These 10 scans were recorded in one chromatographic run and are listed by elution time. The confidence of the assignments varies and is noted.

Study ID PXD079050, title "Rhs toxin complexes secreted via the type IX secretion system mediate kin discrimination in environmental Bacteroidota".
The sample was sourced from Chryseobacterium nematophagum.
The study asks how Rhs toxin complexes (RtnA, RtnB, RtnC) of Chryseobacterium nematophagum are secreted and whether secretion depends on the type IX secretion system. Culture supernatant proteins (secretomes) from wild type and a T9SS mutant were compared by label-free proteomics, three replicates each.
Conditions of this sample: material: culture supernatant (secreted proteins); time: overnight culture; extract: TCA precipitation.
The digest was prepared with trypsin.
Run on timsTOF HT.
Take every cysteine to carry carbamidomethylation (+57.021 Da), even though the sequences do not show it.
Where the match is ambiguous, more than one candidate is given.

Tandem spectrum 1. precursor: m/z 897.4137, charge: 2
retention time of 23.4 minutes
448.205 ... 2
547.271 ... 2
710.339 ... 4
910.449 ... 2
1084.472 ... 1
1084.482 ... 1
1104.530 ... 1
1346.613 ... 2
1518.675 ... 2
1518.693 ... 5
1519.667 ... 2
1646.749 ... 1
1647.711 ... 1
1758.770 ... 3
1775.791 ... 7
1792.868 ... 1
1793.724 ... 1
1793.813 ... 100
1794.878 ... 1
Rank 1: FQGGDNAGHTVYVGDEK
Confidence: 90%
Stretches of unproven order: Q2-A7, G8-H9, T10-V11, G14-D15
Fragment annotation: y4 at 448.205; y5 at 547.271; y6 at 710.339; y8 at 910.449; b11 at 1084.482; y10 at 1104.530; b13 at 1346.613; b15 at 1518.675; b15 13C at 1519.667; y16 at 1646.749; b16 at 1647.711; precursor at 1793.813

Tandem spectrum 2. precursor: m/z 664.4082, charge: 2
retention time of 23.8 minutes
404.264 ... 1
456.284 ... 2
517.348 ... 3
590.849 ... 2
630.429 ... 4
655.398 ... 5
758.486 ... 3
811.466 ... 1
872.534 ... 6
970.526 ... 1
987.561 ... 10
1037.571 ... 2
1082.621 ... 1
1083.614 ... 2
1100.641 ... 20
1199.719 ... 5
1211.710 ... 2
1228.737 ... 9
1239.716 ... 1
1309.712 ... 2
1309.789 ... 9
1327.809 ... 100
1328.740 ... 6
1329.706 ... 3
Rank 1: VKIDNQIITRK
Confidence: 99%
Stretches of unproven order: T9-K11
Fragment annotation: y3 at 404.264; b4 at 456.284; y4 at 517.348; y5 at 630.429; precursor-H2O++ at 655.398; y6 at 758.486; b7 at 811.466; y7 at 872.534; y8-NH3 at 970.526; y8 at 987.561; y9-H2O at 1082.621; y9-NH3 at 1083.614; y9 at 1100.641; y10-NH3 at 1211.710; y10 at 1228.737; precursor at 1327.809

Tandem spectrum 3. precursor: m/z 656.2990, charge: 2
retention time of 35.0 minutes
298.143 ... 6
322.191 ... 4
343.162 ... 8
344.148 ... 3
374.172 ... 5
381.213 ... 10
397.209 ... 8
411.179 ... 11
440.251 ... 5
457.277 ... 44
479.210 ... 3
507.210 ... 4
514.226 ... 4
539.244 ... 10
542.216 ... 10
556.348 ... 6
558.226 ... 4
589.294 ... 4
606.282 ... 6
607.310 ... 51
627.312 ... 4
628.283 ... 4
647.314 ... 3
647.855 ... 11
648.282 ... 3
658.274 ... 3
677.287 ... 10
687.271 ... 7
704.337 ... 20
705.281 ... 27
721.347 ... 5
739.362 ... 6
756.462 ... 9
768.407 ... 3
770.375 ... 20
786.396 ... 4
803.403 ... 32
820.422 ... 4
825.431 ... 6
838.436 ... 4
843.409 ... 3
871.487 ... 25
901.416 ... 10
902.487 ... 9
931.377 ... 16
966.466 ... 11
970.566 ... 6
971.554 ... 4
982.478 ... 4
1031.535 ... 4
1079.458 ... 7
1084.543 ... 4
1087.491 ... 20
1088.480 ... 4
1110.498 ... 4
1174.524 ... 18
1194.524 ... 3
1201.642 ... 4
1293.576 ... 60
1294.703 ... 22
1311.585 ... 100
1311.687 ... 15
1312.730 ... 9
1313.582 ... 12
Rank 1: HSWMYPEFSK
Confidence: 99%
Stretches of unproven order: P6-E7, F8-K10
Fragment annotation: internal-PEF at 374.172; y3 at 381.213; b3 at 411.179; a4 at 514.226; b4 at 542.216; y5-H2O at 589.294; y5 at 607.310; a5 at 677.287; b5-H2O at 687.271; b5 at 705.281; y6 at 770.375; y7 at 901.416; b7 at 931.377; y8 at 1087.491; y9 at 1174.524; precursor at 1311.585
Another precursor seems to contribute: QDVVDVTVPVNK/2 at m/z 656.86, with b3 at 343.162; y4 at 457.277; y5 at 556.348; y7 at 756.462; y8 at 871.487

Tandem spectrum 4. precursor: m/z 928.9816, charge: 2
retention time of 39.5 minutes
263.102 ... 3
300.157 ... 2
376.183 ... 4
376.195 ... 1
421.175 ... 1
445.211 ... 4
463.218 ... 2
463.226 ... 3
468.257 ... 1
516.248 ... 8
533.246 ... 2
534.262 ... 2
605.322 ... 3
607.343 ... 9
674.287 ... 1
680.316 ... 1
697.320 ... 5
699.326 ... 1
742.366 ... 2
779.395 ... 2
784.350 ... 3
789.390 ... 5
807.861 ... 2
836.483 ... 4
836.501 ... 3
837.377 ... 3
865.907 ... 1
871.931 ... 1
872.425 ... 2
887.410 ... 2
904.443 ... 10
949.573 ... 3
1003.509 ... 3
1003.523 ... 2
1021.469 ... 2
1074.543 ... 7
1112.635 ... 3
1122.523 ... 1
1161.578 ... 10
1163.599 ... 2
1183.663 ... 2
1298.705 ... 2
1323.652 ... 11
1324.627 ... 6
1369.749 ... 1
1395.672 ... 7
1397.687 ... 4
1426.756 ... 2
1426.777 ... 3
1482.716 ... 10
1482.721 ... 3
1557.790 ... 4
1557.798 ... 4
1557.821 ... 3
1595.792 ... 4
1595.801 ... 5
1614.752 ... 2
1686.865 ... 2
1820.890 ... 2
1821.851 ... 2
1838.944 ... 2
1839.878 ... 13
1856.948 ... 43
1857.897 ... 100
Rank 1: GLEMGADAYITKPYSIK
Confidence: 90%
Stretches of unproven order: G1-L2, P13-K17
Fragment annotation: b3 at 300.157; y5 at 607.343; b7 at 674.287; y14++ at 779.395; y7 at 836.483; y8 at 949.573; b10 at 1021.469; y9 at 1112.635; b11 at 1122.523; y10 at 1183.663; y11 at 1298.705; y12 at 1369.749; y13 at 1426.756; y14 at 1557.798; y15 at 1686.865; precursor at 1856.948

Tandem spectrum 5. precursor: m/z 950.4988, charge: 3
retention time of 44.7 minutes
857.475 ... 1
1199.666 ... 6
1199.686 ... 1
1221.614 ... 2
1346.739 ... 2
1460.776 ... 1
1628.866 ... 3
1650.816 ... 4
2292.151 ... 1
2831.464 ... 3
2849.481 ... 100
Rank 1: KSQTIDALSYNPANFPTVNVEKIDGK
Confidence: 60%
Fragment annotation: b8 at 857.475; y11 at 1199.666; b11 at 1221.614; y12 at 1346.739; y13 at 1460.776; y15 at 1628.866; b15 at 1650.816; y21 at 2292.151; precursor at 2849.481

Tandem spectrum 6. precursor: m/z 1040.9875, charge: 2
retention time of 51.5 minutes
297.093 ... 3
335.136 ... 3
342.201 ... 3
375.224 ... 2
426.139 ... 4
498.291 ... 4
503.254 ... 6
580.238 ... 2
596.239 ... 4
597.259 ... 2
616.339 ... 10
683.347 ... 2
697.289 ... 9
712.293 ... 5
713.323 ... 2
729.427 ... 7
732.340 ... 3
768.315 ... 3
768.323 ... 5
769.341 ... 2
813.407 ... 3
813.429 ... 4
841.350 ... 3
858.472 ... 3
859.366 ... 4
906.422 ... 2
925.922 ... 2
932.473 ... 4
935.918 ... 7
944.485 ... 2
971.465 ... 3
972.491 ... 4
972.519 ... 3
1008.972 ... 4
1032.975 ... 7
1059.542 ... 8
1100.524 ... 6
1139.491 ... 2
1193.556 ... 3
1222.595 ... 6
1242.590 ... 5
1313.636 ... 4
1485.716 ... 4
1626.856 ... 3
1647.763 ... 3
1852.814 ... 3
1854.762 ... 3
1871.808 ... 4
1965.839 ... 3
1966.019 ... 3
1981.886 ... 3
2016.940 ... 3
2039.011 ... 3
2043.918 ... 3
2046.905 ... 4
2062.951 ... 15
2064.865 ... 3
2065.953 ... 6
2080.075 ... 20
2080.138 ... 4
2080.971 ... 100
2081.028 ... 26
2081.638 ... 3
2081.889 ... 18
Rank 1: VNGYYDFYSNEILNDVR
Confidence: 99%
Stretches of unproven order: N2-Y4, N14-R17
Fragment annotation: y4 at 503.254; b5-NH3 at 580.238; b5 at 597.259; y5 at 616.339; b6 at 712.293; y6 at 729.427; b7-H2O at 841.350; y7 at 858.472; b7 at 859.366; y15-NH3++ at 925.922; y8 at 972.519; y9 at 1059.542; y10 at 1222.595; y13 at 1647.763; y16 at 1981.886; precursor at 2080.971

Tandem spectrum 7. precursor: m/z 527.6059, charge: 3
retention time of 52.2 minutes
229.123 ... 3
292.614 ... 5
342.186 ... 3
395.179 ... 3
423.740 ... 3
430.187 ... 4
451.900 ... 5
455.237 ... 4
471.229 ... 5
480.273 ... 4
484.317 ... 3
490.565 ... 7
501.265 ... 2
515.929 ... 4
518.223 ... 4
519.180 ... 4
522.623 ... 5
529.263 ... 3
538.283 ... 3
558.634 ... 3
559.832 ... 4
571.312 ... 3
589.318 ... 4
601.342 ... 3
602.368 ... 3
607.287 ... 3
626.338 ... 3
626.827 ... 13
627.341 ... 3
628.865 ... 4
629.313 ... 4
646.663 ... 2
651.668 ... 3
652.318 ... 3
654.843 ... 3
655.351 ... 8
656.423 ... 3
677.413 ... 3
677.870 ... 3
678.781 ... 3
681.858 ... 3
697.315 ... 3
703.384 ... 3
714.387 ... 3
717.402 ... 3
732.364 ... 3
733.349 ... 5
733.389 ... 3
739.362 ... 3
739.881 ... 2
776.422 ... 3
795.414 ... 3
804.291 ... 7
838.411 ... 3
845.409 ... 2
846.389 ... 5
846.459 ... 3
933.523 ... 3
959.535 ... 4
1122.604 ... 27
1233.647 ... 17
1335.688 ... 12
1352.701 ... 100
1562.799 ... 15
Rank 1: DLTEYLEKLEEAK
Confidence: 99%
Stretches of unproven order: L9-K13
Fragment annotation: y7++ at 423.740; y8++ at 480.273; y5-H2O at 571.312; y5 at 589.318; y10++ at 626.338; y6 at 717.402; y12++ at 733.389; b7-H2O at 846.389; y7 at 846.459; y8 at 959.535; y9 at 1122.604; y10-H2O at 1233.647; y11-NH3 at 1335.688; y11 at 1352.701

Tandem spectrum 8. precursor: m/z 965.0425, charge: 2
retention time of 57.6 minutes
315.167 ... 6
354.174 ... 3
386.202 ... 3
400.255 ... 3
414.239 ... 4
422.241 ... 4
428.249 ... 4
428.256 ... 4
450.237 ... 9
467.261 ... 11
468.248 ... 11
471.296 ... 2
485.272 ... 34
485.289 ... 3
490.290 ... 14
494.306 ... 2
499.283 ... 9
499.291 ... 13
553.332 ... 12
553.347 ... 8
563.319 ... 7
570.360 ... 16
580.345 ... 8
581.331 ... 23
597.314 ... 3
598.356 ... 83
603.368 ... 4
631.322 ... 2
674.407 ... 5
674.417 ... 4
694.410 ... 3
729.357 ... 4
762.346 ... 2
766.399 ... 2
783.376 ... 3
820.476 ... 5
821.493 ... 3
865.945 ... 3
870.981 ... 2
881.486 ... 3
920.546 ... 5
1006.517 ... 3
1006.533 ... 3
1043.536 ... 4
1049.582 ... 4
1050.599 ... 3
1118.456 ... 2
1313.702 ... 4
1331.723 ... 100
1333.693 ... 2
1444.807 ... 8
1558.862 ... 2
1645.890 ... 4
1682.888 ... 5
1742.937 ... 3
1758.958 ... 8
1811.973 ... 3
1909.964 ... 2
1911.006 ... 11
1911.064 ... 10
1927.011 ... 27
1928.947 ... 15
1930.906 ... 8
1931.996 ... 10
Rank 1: VALSNIPNAEVFAITLEK
Confidence: 99%
Stretches of unproven order: V1-A2, P7-A9, T15-K18
Fragment annotation: internal-LSN at 315.167; internal-ALSN at 386.202; internal-LSNI at 428.249; b5-H2O at 467.261; b5-NH3 at 468.248; b5 at 485.272; y4 at 490.290; a6 at 570.360; b6-H2O at 580.345; b6-NH3 at 581.331; b6 at 598.356; y5 at 603.368; y6 at 674.407; y7 at 821.493; y16-H2O++ at 870.981; y8 at 920.546; y9 at 1049.582; y12-H2O at 1313.702; y12 at 1331.723; y13 at 1444.807; y14 at 1558.862; y15 at 1645.890; y16 at 1758.958; y17-H2O at 1811.973

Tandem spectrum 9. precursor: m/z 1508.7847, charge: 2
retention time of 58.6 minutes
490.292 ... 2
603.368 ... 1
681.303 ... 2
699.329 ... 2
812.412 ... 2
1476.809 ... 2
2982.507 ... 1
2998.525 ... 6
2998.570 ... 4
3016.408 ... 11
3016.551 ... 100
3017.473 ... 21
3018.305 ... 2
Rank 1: QQEAEIISIANNTQPATFENTIITLEK
Confidence: 60%
Fragment annotation: y4 at 490.292; y5 at 603.368; b6 at 699.329; b7 at 812.412; y13 at 1476.809; precursor at 3016.551

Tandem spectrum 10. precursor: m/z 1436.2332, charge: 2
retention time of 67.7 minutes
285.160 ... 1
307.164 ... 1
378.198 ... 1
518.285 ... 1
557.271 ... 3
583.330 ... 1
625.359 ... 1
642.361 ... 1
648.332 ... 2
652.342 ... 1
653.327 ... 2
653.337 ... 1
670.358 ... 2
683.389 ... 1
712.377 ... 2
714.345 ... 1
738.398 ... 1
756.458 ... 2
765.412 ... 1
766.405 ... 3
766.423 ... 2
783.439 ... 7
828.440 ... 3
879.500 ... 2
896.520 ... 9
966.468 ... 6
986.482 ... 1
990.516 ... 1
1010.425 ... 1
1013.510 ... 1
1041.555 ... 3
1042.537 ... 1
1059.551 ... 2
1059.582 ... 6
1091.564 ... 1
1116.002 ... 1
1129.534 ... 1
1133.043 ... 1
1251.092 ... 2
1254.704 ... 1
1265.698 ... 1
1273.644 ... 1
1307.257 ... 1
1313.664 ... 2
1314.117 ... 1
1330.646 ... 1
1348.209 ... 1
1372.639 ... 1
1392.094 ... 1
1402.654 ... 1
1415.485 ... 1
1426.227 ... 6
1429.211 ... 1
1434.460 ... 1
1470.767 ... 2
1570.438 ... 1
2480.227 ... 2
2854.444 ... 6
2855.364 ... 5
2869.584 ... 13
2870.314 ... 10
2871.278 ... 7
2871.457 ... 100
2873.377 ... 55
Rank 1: TLNNGGLIIYPSDTVYALGCNIFDIK
Confidence: 90%
Stretches of unproven order: T1-G6, P11-V15, Y16-L18, G19-K26
Fragment annotation: b6 at 557.271; a7 at 642.361; b7-H2O at 652.342; b7-NH3 at 653.327; b7 at 670.358; b8-NH3 at 766.405; b8 at 783.439; b9-NH3 at 879.500; b9 at 896.520; y8 at 966.468; b10 at 1059.582; y11 at 1313.664; b23-NH3 at 2480.227; precursor at 2871.457